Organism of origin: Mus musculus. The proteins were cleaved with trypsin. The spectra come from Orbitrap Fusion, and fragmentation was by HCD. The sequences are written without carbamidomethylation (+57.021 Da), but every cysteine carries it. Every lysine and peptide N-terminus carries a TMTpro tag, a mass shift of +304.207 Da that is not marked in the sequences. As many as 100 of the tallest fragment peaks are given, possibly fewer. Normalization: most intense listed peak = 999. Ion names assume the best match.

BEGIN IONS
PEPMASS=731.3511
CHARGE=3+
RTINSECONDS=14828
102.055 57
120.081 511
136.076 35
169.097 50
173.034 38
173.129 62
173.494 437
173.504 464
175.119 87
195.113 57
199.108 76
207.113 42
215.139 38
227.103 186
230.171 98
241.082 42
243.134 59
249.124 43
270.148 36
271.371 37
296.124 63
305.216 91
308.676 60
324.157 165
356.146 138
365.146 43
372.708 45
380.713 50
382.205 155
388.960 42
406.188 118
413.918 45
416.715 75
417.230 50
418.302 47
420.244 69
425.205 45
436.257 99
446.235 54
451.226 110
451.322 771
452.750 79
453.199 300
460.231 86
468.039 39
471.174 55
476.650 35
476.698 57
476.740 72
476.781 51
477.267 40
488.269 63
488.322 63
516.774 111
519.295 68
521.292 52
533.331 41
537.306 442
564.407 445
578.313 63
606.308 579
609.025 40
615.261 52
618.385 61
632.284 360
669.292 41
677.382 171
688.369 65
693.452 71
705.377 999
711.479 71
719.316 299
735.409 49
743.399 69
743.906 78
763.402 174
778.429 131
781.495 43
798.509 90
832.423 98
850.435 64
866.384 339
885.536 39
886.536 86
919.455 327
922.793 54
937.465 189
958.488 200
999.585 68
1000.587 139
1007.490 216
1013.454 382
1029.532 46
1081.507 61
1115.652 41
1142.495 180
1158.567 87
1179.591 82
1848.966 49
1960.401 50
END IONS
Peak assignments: 175.119 is y1 +R, 406.188 is y3 +AC, 632.284 is y5 +PE, 719.316 is y6 +S, 866.384 is y7 +F, 1013.454 is y8 +F, 1142.495 is y9 +E, 436.257 is b1 +M, 537.306 is b2 +T, 763.402 is b4 +PE, 850.435 is b5 +S, 937.465 is b6 +S, 1179.591 is b8 +LE, 615.261 is y5-NH3, 519.295 is b2-H2O, 832.423 is b5-H2O, 919.455 is b6-H2O, 735.409 is a4, 102.055 is imm E, 120.081 is imm F, 305.216 is tag ion
Suggested sequence: MTPESSLEFFSPEACR
P(correct): 99%
Competing matches: none close
Modified residues: only the fixed ones; Precursor error: +2.9 ppm; Explained intensity: 31%; Backbone bonds with an ion: 12 of 15; Source protein: Scavenger receptor class B member 1 (Scarb1, Q61009); Location: 266-281; Species: Mus musculus; Neutral mass: 2191.031 Da; Residues the ladder does not order: P3-E4, P12-E13, A14-C15